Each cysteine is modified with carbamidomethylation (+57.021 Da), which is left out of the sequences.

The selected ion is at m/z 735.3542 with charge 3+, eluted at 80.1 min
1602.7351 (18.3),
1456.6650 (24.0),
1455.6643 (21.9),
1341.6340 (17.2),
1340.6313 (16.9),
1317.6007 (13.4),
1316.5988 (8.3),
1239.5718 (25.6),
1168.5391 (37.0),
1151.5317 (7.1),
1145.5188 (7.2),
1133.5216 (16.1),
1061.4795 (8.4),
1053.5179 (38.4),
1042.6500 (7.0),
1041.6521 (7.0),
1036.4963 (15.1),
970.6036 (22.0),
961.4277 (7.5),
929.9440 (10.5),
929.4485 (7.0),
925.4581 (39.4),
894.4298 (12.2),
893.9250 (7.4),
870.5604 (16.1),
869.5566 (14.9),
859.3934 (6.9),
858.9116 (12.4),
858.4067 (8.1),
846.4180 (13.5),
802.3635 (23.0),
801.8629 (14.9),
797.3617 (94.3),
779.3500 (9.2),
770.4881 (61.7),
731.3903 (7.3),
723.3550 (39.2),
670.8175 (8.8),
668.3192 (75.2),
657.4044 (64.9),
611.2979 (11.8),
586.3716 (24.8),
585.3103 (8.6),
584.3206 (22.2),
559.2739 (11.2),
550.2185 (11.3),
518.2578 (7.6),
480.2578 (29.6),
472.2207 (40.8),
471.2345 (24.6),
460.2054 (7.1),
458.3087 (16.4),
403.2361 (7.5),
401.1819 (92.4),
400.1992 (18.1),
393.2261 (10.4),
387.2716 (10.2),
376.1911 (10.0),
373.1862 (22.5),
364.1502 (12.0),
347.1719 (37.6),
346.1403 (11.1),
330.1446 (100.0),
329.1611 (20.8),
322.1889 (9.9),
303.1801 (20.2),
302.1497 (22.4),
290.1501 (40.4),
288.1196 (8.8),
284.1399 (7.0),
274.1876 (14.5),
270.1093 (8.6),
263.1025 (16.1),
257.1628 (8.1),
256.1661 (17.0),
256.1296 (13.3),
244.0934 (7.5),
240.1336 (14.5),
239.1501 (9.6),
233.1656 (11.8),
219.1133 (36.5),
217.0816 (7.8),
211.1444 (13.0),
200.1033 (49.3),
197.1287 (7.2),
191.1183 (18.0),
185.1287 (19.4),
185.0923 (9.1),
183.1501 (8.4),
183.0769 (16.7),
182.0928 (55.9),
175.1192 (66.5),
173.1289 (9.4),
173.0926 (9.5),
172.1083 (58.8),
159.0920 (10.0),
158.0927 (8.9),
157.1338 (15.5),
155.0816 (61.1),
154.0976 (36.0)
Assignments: 175.1192 y1; 322.1889 y2; 393.2261 y3; 480.2578 y4; 611.2979 y5; 668.3192 y6; 797.3617 y7; 925.4581 y8; 1053.5179 y9; 1168.5391 y10; 1239.5718 y11; 1340.6313 y12; 670.8175 y12^2+; 1455.6643 y13; 1602.7351 y14; 801.8629 y14^2+; 858.4067 y15^2+; 893.9250 y16^2+; 929.4485 y17^2+; 200.1033 b2; 347.1719 b3; 1151.5317 b11; 158.0927 y1-NH3; 779.3500 y7-H2O; 518.2578 y9-H2O^2+; 182.0928 b2-H2O; 183.0769 b2-NH3; 329.1611 b3-H2O; 330.1446 b3-NH3; 400.1992 b4-H2O; 401.1819 b4-NH3; 471.2345 b5-H2O; 472.2207 b5-NH3; 584.3206 b6-H2O; 585.3103 b6-NH3; 731.3903 b7-H2O; 846.4180 b8-H2O; 1133.5216 b11-H2O; 172.1083 a2; 155.0816 int. TA-H2O; 157.1338 int. AL-CO; 173.0926 int. TA; 185.1287 int. AL; 191.1183 int. AF-CO; 217.0816 int. DT; 219.1133 int. AF; 244.0934 int. DQ; 256.1661 int. AAL; 257.1628 int. QK; 263.1025 int. FD; 270.1093 int. DTA-H2O; 288.1196 int. DTA; 290.1501 int. AFA; 346.1403 int. FDT-H2O; 364.1502 int. FDT; 403.2361 int. FAAL; 858.9116 y15^2+ 13C; 894.4298 y16^2+ 13C; 929.9440 y17^2+ 13C; 1341.6340 y12 13C; 1456.6650 y13 13C
Proposed sequence: QAFAALFDTADQKEGMSAFR
Match confidence: confident, 99%
Formula: C97H146N26O31S; Calculated mass: 2203.0368 Da; Cleavages seen: 18 of 19; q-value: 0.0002; Order not fixed by the main ion series: Q1-A2
Probable co-eluting peptide: KTDDVAGDGTTTATVLAQALVR/3 at m/z 735.06, with 274.1876 y2; 387.2716 y3; 458.3087 y4; 460.2054 b4; 559.2739 b5; 586.3716 y5; 657.4044 y6; 770.4881 y7; 802.3635 b8; 869.5566 y8; 970.6036 y9; 1061.4795 b11

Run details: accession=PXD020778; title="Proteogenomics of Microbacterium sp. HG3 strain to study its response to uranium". Source species: Microbacterium sp. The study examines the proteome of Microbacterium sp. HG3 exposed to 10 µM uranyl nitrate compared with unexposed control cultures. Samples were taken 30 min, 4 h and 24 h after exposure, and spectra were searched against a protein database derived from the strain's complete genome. Proteolysis was carried out with trypsin. Mass spectrometer: Q Exactive HF.